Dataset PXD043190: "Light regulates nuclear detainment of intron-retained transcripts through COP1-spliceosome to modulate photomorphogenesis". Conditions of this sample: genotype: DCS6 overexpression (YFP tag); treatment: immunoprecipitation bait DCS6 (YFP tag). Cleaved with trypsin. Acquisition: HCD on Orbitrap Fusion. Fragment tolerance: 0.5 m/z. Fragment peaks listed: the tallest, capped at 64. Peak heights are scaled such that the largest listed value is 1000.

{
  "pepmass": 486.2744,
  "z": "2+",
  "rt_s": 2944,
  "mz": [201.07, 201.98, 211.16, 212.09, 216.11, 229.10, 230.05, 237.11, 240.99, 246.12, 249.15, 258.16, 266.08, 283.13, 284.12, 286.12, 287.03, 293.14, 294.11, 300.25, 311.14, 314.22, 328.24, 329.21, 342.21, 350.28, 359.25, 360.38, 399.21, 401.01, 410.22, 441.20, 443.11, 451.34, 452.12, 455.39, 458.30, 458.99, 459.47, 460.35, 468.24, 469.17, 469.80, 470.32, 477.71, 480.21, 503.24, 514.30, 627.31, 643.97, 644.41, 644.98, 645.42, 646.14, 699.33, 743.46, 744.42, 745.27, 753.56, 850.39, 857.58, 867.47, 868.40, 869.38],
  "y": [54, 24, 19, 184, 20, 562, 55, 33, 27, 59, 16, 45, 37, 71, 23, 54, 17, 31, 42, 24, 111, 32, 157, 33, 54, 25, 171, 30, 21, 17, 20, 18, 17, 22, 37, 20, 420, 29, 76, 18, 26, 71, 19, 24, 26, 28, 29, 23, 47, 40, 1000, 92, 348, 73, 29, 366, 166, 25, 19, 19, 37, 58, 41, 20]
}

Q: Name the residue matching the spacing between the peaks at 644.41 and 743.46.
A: It works out to 99.05, which fits valine (V) (residue mass 99.07).

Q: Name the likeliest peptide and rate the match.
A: NNVWVIAR
Reliability: almost certain

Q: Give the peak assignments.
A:
644.41: y5
229.10: b2
458.30: y4
743.46: y6
212.09: b2-NH3
359.25: y3
744.42: y6 M+1
328.24: b3
311.14: b3-NH3
246.12: y2
201.07: a2
342.21: y3-NH3
857.58: y7
360.38: y3 M+1
300.25: a3
514.30: b4

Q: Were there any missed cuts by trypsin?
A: The peptide contains none.

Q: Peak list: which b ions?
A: b2, b3 and b4.

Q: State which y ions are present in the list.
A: y2, y3, y4, y5, y6 and y7.